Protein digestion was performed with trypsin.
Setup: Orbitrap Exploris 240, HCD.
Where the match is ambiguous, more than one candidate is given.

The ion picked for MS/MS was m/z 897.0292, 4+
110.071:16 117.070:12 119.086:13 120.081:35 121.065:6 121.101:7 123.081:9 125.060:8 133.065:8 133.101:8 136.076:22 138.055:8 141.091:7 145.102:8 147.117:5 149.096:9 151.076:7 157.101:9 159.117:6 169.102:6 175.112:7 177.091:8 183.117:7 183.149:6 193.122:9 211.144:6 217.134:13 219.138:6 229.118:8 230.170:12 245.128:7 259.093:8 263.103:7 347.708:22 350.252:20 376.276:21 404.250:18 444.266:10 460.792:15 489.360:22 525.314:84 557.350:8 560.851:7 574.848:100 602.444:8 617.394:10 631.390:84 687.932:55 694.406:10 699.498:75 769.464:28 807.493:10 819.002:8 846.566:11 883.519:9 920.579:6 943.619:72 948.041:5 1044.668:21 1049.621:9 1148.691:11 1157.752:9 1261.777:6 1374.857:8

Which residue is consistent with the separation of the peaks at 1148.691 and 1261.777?
The gap is 113.086, which matches leucine or isoleucine (L/I), residue mass 113.084.

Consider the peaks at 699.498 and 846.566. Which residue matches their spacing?
With a residue mass of 147.068, phenylalanine (F) matches the gap of 147.068.

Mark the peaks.
376.276	y(1) +K(+229.16)
489.360	y(2) +L
602.444	y(3) +L
699.498	y(4) +P
350.252	y(4)^2+
846.566	y(5) +F
943.619	y(6) +P
1044.668	y(7) +T
1157.752	y(8) +L
444.266	b(2) +(+229.16)-VD
557.350	b(3) +I
694.406	b(4) +H
347.708	b(4)^2+
807.493	b(5) +L
404.250	b(5)^2+
920.579	b(6) +L
460.792	b(6)^2+
1049.621	b(7) +E
525.314	b(7)^2+
1148.691	b(8) +V
574.848	b(8)^2+
1261.777	b(9) +L
631.390	b(9)^2+
1374.857	b(10) +L
687.932	b(10)^2+
769.464	b(11)^2+ +Y
819.002	b(12)^2+ +V
883.519	b(13)^2+ +E
948.041	b(14)^2+ +E
183.149	int(PL-28)
211.144	int(PL)
217.134	int(PF-28)
229.118	int(DI)
245.128	int(PF)
259.093	int(EE)
263.103	int(FD)
110.071	H immonium
120.081	F immonium
136.076	Y immonium
230.170	cleaved tag

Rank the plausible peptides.
(+229.16)-VDIHLLEVLLYVEEFDASLLTPFPLLK(+229.16) (99%)